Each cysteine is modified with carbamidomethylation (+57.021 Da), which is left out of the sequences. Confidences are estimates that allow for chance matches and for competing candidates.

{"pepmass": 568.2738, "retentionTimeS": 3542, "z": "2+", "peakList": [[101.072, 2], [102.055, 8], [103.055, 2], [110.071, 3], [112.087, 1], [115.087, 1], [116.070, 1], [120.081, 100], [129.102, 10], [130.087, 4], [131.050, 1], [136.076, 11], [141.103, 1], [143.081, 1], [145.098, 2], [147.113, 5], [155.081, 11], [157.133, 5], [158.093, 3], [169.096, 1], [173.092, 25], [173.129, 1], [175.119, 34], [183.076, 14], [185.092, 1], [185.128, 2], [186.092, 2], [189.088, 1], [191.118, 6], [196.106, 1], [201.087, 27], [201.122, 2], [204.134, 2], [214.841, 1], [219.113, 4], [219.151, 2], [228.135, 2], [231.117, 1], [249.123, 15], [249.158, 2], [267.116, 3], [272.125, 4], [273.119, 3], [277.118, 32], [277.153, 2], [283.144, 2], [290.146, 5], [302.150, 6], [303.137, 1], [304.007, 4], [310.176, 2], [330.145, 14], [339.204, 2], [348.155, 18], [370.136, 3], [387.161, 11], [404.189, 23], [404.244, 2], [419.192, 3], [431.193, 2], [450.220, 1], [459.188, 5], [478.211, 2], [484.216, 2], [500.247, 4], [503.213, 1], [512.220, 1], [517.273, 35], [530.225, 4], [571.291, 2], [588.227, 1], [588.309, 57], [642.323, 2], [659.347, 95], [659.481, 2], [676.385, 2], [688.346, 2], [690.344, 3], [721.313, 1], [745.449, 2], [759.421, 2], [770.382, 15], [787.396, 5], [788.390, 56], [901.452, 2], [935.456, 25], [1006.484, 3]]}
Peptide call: EAFEAAINDR
Reliability: 99%
Share of listed intensity explained: 83% | Cleavages seen: 8 of 9 | From protein: Cyclic pyranopterin monophosphate synthase (moaC, A0AAI8MMF1) | Species: Helicobacter cinaedi | Neutral mass: 1134.533 Da
Assigned peaks:
- 102.055: a1
- 112.087: immonium R-NH3
- 115.087: AA-CO internal
- 120.081: immonium F
- 143.081: AA internal
- 157.133: AI-CO internal
- 158.093: y1-NH3
- 173.092: a2
- 175.119: y1
- 183.076: b2-H2O
- 185.128: AI internal
- 191.118: AF-CO internal
- 201.087: b2
- 219.113: AF internal
- 228.135: IN internal
- 249.123: FE-CO internal
- 272.125: EAA internal
- 273.119: y2-NH3
- 277.118: FE internal
- 290.146: y2
- 330.145: b3-H2O
- 348.155: b3
- 387.161: y3-NH3
- 404.189: y3
- 419.192: AFEA internal
- 459.188: b4-H2O
- 500.247: y4-NH3
- 517.273: y4
- 530.225: b5-H2O
- 588.309: y5
- 642.323: y6-NH3
- 659.347: y6
- 770.382: y7-H2O
- 788.390: y7
- 935.456: y8

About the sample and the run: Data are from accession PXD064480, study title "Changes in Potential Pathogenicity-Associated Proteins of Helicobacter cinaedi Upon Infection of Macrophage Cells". Source species: Helicobacter cinaedi CCUG 18818 = ATCC BAA-847. Sample conditions: strain: ATCC BAA-847. Protease used: trypsin. Mass spectrometer used: Q Exactive HF.